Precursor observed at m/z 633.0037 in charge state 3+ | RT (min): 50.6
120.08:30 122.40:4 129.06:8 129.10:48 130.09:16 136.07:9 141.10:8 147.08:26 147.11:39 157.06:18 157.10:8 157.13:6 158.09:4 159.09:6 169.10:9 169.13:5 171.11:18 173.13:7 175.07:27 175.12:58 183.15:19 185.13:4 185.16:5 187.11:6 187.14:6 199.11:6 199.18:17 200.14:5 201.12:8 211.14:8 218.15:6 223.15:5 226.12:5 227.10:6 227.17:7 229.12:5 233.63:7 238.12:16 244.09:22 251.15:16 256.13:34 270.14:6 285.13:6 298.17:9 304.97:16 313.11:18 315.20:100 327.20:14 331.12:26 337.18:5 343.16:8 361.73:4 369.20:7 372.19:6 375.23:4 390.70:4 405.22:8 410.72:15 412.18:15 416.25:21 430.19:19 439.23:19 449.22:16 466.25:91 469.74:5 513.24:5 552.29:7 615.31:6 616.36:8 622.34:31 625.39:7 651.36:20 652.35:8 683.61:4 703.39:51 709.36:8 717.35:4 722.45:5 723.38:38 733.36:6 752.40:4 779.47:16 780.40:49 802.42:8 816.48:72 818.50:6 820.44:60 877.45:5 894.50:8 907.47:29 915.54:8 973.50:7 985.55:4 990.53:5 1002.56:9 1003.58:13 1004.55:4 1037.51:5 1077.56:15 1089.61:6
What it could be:
1) APVHFVEPLSPTGVPGHR, 99%
Mods: none
Precursor error: -6.0 ppm
Explained intensity: 41%
Backbone bonds with an ion: 13 of 17
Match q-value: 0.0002
From protein: Calmodulin-regulated spectrin-associated protein 1 (Camsap1, A2AHC3)
Protein positions: 1060-1077
Residues whose order the peaks leave open: A1-P2, V3-H4, G13-V14, G16-H17
Ions assigned: 466.25 is y4, 820.44 is y8, 175.12 is y1, 780.40 is b7, 723.38 is y7, 256.13 is PTG internal, 622.34 is y6, 120.08 is F immonium, 907.47 is y9, 651.36 is b6, 439.23 is b8++, 449.22 is y4-NH3, 238.12 is PTG-H2O internal, 410.72 is y8++, 1077.56 is b10, 1002.56 is y10-H2O, 169.10 is b2, 298.17 is PLS internal, 709.36 is PVHFVE internal, 405.22 is b4, 141.10 is a2, 802.42 is y8-H2O, 343.16 is SPTG internal, 233.63 is y4++, 369.20 is y3, 552.29 is b5, 615.31 is y12-NH3++, 990.53 is b9, 513.24 is HFVE internal, 877.45 is b8, 390.70 is b7++, 752.40 is a7, 158.09 is y1-NH3
Probably co-isolated: SSSSVLSSLTPAK (2+), giving 147.11 is y1, 175.07 is b2, 218.15 is y2, 315.20 is y3, 416.25 is y4, 616.36 is y6, 703.39 is y7, 816.48 is y8, 915.54 is y9, 1089.61 is y11

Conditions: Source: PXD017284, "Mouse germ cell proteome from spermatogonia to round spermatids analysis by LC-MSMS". Sample organism: Mus musculus. Lysis in urea/thiourea/SDS buffer, DTT reduction, IAM alkylation, trypsin digestion; high-pH reversed-phase fractionation into five fractions; Ultimate 3000 nanoLC with Q Exactive HF data-dependent MS/MS. Experimental condition: material: male germ cells; fraction: fraction 4. Peptides were produced with trypsin as the protease. Acquisition details: instrument Q Exactive HF, fragmentation HCD.